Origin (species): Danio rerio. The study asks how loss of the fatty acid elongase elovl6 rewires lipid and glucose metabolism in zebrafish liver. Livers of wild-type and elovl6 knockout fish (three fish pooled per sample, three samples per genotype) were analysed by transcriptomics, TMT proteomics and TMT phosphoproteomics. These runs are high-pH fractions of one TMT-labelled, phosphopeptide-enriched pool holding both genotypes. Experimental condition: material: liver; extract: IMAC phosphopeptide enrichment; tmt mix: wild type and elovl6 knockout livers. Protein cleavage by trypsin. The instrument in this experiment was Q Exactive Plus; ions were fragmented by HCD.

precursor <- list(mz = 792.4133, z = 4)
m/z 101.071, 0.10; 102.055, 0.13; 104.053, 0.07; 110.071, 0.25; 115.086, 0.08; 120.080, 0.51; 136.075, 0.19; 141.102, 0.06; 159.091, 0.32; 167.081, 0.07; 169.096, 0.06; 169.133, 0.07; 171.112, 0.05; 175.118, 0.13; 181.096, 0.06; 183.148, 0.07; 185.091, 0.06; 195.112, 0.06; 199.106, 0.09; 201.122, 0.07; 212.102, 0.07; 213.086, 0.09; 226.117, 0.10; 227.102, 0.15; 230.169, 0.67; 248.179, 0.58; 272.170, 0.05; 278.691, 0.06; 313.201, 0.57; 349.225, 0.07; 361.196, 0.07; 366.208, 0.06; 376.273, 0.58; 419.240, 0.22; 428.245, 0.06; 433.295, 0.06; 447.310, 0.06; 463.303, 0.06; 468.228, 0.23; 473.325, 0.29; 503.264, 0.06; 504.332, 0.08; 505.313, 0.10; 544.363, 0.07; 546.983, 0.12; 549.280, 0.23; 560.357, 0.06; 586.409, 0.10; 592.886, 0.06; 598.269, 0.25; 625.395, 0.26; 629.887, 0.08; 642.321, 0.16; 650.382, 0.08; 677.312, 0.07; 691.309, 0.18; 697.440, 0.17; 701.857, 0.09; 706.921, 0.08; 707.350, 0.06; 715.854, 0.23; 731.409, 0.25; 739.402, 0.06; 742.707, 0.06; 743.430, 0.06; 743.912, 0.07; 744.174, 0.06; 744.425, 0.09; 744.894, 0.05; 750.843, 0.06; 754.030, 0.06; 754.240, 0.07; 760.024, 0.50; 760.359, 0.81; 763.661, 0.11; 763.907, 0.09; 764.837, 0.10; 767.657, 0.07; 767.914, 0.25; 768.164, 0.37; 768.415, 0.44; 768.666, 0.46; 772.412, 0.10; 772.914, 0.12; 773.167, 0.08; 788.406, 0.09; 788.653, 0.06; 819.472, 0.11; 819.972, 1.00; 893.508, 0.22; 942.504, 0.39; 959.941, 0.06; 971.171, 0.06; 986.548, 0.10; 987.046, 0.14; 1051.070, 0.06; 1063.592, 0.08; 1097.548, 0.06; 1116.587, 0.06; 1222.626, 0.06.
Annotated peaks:
ion	m/z
y1	376.273
y2	505.313
y4	731.409
y4++	366.208
y6	942.504
y7++	650.382
y8++	706.921
y10++	819.972
y10+++	546.983
y11++	893.508
y12++	986.548
y13++	1051.070
y14++	1116.587
y16++	1222.626
b3++	278.691
b6++	468.228
b8++	598.269
b9++	691.309
b10++	764.837
b4-H3PO4	625.395
b4-H3PO4++	313.201
b6-H3PO4++	419.240
b8-H3PO4	1097.548
b8-H3PO4++	549.280
b9-H3PO4++	642.321
b10-H3PO4++	715.854
precursor-H3PO4++++	767.914
internal LG	171.112
internal PD-CO	185.091
internal PE-CO	199.106
internal PN	212.102
internal PD	213.086
internal PE	227.102
internal PEIK[TMT6plex]	697.440
imm(E)	102.055
imm(M)	104.053
imm(F)	120.080
imm(W)	159.091
tag ion	230.169
precursor-H3PO4++++ isotope	768.164
precursor-H3PO4++++ 2nd isotope	768.415
precursor-H3PO4++++ 3rd isotope	768.666
y12++ isotope	987.046
Potential peptides: {"[TMT6plex]-RLGS[Phospho]PDMEWFPEIK[TMT6plex]PNPEEK[TMT6plex]": "confident"}
Mods: a TMT 6/10/11-plex tag on the N-terminus, phosphorylation on S4, a TMT 6/10/11-plex tag on K14 and a TMT 6/10/11-plex tag on K20; Chemical formula: C132[13C]12H224N30[15N]3O42PS; Matched intensity: 60%; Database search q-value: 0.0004; Precursor neutral mass: 3165.624 Da